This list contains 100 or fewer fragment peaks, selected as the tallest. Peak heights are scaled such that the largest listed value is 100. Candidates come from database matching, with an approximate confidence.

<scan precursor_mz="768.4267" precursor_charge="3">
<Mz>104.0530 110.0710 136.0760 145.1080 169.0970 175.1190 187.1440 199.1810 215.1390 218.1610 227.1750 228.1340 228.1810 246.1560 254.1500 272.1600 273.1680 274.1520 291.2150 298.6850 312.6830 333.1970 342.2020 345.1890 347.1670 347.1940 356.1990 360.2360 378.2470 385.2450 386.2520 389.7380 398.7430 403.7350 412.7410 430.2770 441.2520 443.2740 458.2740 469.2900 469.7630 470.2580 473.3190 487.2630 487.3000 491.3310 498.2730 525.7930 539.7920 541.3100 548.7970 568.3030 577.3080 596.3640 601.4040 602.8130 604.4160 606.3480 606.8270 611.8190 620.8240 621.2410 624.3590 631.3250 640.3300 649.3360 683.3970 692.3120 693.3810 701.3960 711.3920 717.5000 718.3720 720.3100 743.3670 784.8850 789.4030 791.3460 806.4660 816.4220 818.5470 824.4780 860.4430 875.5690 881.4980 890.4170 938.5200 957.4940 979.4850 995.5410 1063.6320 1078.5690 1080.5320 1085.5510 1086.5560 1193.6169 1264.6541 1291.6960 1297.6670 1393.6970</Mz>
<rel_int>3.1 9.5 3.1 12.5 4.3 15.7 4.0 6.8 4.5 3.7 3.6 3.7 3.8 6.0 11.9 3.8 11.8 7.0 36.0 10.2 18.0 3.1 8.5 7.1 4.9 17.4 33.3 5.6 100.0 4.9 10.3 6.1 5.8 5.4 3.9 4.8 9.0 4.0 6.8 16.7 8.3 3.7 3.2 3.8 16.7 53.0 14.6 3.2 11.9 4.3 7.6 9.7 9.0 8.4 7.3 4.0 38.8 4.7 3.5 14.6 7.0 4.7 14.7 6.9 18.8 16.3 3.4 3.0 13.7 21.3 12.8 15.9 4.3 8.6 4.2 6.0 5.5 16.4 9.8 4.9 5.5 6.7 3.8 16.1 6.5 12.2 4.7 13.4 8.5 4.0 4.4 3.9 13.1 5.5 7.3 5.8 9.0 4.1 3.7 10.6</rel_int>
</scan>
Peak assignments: 291.2150 (y(1)), 378.2470 (y(2)), 491.3310 (y(3)), 604.4160 (y(4)), 717.5000 (y(5)), 818.5470 (y(6)), 875.5690 (y(7)), 1063.6320 (y(9)), 273.1680 (b(1)), 386.2520 (b(2)), 487.3000 (b(3)), 624.3590 (b(4)), 312.6830 (b(4)²⁺), 711.3920 (b(5)), 356.1990 (b(5)²⁺), 824.4780 (b(6)), 412.7410 (b(6)²⁺), 881.4980 (b(7)), 441.2520 (b(7)²⁺), 938.5200 (b(8)), 469.7630 (b(8)²⁺), 995.5410 (b(9)), 498.2730 (b(9)²⁺), 548.7970 (b(10)²⁺), 577.3080 (b(11)²⁺), 620.8240 (b(12)²⁺), 1297.6670 (b(13)), 649.3360 (b(13)²⁺), 743.3670 (b(15)²⁺), 360.2360 (y(2)-H2O), 473.3190 (y(3)-H2O), 1291.6960 (y(12)-NH3), 469.2900 (b(3)-H2O), 606.3480 (b(4)-H2O), 693.3810 (b(5)-H2O), 347.1940 (b(5)-H2O²⁺), 806.4660 (b(6)-H2O), 403.7350 (b(6)-H2O²⁺), 1078.5690 (b(10)-H2O), 539.7920 (b(10)-H2O²⁺), 568.3030 (b(11)-H2O²⁺), 611.8190 (b(12)-H2O²⁺), 640.3300 (b(13)-H2O²⁺), 784.8850 (b(16)-H2O²⁺), 596.3640 (a(4)), 683.3970 (a(5)), 187.1440 (internal LT-CO), 199.1810 (internal LL-CO), 215.1390 (internal LT), 227.1750 (internal LL), 228.1340 (internal LGG), 254.1500 (internal GTL-H2O), 272.1600 (internal GTL), 385.2450 (internal GTLL), 104.0530 (immonium M), 110.0710 (immonium H), 145.1080 (cleaved tag)
Putative peptide: [+144.1021]-QLTHSLGGGTGSGMGTLLISK[+144.1021]
ID confidence: confident, 99%
Other contenders: none found
Modifications: an iTRAQ 4-plex tag on the N-terminus and an iTRAQ 4-plex tag on K21
Molecular formula: C93[13C]6H171N27[15N]2O31S
Theoretical neutral mass: 2302.2559 Da
Matched intensity: 71%
Backbone bonds with an ion: 20 of 20
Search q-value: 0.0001
Precursor neutral mass: 2302.258 Da
Peptide ends: one end was not made by the enzyme

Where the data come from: Organism: Mus musculus. Experimental condition: material: sperm; itraq mix: Cmtm4 knockout and wild type. Peptides were produced with trypsin as the protease. Run on Q Exactive.